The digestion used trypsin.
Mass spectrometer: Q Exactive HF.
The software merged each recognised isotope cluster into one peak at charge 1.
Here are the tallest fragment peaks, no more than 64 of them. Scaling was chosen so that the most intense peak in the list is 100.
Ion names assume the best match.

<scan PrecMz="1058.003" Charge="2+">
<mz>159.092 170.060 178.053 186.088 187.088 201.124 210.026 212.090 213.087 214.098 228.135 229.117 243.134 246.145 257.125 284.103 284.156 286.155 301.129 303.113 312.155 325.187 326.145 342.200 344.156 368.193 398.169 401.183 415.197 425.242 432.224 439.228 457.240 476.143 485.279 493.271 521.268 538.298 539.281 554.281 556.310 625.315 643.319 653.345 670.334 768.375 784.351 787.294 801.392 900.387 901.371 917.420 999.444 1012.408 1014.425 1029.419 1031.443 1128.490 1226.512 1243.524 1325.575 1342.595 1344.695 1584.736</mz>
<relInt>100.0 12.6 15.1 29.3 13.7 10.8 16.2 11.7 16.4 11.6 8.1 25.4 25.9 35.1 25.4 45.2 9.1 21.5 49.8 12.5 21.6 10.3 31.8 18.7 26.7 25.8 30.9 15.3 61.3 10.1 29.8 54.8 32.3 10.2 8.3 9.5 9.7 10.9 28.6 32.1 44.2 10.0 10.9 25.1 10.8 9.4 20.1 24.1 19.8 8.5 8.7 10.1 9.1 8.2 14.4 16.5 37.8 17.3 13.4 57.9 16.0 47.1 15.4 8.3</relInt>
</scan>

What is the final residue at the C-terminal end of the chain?
Leucine or isoleucine, written L/I.

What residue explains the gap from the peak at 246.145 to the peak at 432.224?
For a gap of 186.079, the match is tryptophan (W), with residue mass 186.079.

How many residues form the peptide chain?
Residues: 19.

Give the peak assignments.
246.145 y2 +NL
432.224 y3 +W
186.088 b2 +NA
257.125 b3 +A
344.156 b4 +S
457.240 b5 +L
556.310 b6 +V
801.392 b8 +NM
1031.443 b10 +DD
1128.490 b11 +P
1243.524 b12 +D
1342.595 b13 +V
228.135 y2-H2O
229.117 y2-NH3
415.197 y3-NH3
326.145 b4-H2O
439.228 b5-H2O
538.298 b6-H2O
539.281 b6-NH3
1014.425 b10-NH3
1325.575 b13-NH3
201.124 int SL
213.087 int DP
243.134 int LE
286.155 int VW
301.129 int WN
312.155 int PDV
342.200 int VLE
425.242 int PDVL
476.143 int NMDD
554.281 int PDVLE
159.092 imm(W)

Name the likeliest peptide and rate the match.
NAASLVNMDDPDVLEVWNL
Posterior probability: 0.99

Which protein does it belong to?
Alanine--tRNA ligase, mitochondrial (ALA1, P40825, Saccharomyces cerevisiae), residues 228 to 246.

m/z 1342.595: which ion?
Peak at m/z 1342.595, assigned b13: the first 13 residues (NAASLVNMDDPDV), charge 1+.